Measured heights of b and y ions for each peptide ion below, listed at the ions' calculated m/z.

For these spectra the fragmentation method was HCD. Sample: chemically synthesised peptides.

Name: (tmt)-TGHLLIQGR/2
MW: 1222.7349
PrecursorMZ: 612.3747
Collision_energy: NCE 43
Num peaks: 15
175.12 91 y1
232.14 13 y2
319.69 52 b4++
331.22 15 b1
360.20 12 y3
376.24 21 b5++
388.24 20 b2
473.28 15 y4
525.30 100 b3
586.37 19 y5
638.38 53 b4
699.45 14 y6
751.47 22 b5
836.51 7 y7
893.53 17 y8

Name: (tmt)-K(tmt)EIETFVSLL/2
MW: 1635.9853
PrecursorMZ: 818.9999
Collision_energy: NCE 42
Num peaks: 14
132.10 2 y1
245.19 6 y2
530.33 100 b5++
587.43 9 b1
603.86 53 b6++
653.39 13 b7++
696.91 6 b8++
716.47 14 b2
829.55 6 b3
958.60 15 b4
1050.57 2 y9
1059.65 12 b5
1206.71 7 b6
1305.78 2 b7

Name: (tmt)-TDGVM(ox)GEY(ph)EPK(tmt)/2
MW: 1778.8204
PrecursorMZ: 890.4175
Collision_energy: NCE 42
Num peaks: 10
331.22 17 b1
376.28 15 y1
446.24 62 b2
473.33 100 y2
503.27 28 b3
602.33 23 b4
749.37 2 b5
845.40 4 y4
935.43 1 b7
1031.46 6 y6

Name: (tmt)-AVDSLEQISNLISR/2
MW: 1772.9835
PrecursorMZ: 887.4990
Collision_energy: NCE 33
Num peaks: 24
175.12 21 y1
262.15 9 y2
301.21 47 b1
375.24 6 y3
400.28 33 b2
488.32 6 y4
515.30 100 b3
586.84 6 y10++
602.33 21 b4
689.39 17 y6
715.42 21 b5
802.48 9 y7
844.46 30 b6
930.54 24 y8
972.52 28 b7
1059.58 14 y9
1085.60 14 b8
1172.64 13 b9
1259.70 66 y11
1286.68 7 b10
1374.72 26 y12
1399.76 5 b11
1473.79 16 y13
1512.85 3 b12

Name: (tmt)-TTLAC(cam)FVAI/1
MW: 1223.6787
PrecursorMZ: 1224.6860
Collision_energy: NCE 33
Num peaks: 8
331.22 23 b1
432.27 44 b2
545.35 72 b3
616.39 81 b4
776.42 100 b5
923.49 97 b6
1022.55 77 b7
1093.59 37 b8

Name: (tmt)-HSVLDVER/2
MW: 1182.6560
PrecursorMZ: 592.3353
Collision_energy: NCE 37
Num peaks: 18
175.12 79 y1
304.16 5 y2
333.71 2 b4++
367.23 29 b1
391.22 40 b5++
403.23 100 y3
440.76 2 b6++
454.26 20 b2
505.28 2 b7++
518.26 6 y4
553.33 22 b3
631.34 7 y5
666.41 14 b4
730.41 9 y6
781.44 95 b5
817.44 45 y7
880.51 14 b6
1009.55 22 b7

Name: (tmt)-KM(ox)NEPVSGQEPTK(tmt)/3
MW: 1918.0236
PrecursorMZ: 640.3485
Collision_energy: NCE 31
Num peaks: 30
239.17 2 y2++
287.69 21 y3++
310.18 7 b3++
374.70 11 b4++
376.28 9 y1
416.24 1 y5++
423.22 7 b5++
472.76 8 b6++
477.32 8 y2
488.27 2 y7++
505.30 15 b2
516.27 6 b7++
544.78 4 b8++
574.38 100 y3
586.33 13 y9++
608.81 8 b9++
619.34 6 b3
673.33 11 b10++
703.42 19 y4
748.39 40 b4
831.48 6 y5
888.50 13 y6
944.51 16 b6
975.53 24 y7
1031.54 5 b7
1074.60 3 y8
1088.56 4 b8
1171.65 10 y9
1216.62 3 b9
1345.66 5 b10

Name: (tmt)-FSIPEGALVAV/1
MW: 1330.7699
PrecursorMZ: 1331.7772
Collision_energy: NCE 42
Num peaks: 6
377.24 59 b1
464.27 100 b2
577.35 20 b3
803.45 3 b5
860.47 6 b6
931.51 3 b7